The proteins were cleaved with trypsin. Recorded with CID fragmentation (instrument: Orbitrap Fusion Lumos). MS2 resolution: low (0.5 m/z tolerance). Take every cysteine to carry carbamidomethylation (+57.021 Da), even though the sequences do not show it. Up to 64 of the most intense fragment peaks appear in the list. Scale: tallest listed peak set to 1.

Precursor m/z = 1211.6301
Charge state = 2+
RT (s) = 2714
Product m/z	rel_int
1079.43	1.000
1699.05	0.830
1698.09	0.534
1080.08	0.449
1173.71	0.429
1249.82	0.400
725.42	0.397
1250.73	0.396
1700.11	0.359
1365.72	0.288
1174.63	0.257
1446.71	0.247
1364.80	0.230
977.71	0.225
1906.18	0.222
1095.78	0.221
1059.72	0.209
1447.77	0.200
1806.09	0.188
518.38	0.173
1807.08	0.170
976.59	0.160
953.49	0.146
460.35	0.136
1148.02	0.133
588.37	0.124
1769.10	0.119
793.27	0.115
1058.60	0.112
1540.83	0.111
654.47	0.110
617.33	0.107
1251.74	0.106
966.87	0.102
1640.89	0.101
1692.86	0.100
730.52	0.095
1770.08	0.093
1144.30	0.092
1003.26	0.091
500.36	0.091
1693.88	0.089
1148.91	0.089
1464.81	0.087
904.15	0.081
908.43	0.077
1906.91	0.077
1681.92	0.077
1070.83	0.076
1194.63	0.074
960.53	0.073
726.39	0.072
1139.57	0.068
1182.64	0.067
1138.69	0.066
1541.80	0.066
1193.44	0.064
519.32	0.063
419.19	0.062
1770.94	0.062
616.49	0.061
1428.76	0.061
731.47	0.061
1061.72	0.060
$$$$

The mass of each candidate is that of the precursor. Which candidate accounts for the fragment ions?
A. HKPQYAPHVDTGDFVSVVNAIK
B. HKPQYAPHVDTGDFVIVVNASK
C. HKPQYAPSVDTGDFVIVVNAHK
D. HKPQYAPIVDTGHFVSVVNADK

The answer is HKPQYAPHVDTGDFVIVVNASK, option B.

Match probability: 0.99
Peak annotations:
| m/z | ion |
|---|---|
| 419.19 | y4 |
| 500.36 | y5-H2O |
| 518.38 | y5 |
| 519.32 | y5 iso1 |
| 616.49 | y12-H2O^2 |
| 617.33 | y6 |
| 654.47 | b5 |
| 725.42 | b6 |
| 726.39 | b6 iso1 |
| 730.52 | y7 |
| 966.87 | y18^2 |
| 976.59 | y9 |
| 1058.60 | b9 |
| 1059.72 | b19^2 |
| 1079.43 | y20^2 |
| 1138.69 | b21^2 |
| 1173.71 | b10 |
| 1174.63 | b10 iso1 |
| 1249.82 | y12 |
| 1250.73 | y12 iso1 |
| 1364.80 | y13 |
| 1428.76 | b13-H2O |
| 1446.71 | b13 |
| 1447.77 | b13 iso1 |
| 1692.86 | b15 |
| 1693.88 | b15 iso1 |
| 1698.09 | y16 |
| 1769.10 | y17 |
| 1770.08 | y17 iso1 |
| 1806.09 | b16 |
| 1807.08 | b16 iso1 |